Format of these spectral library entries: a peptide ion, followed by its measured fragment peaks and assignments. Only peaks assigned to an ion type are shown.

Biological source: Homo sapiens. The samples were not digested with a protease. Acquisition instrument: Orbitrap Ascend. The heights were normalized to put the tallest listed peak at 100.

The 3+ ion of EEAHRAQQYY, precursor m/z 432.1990
136.0758   100 <immonium Y>
932.4282   64 <b(8)-H2O>
950.4478   62 <b(8)>
804.3770   59 <b(7)-H2O>
182.0813   23 <y(1)>
822.3867   13 <b(7)>
231.0983   5 <a(2)>
338.6624   5 <b(6)-H2O++>
303.1433   4 <b(5)-H2O++>
241.0826   4 <b(2)-H2O>
676.3177   4 <b(6)-H2O>
259.0937   3 <b(2)>
623.2877   3 <b(5)>
Confidence: confident, 99%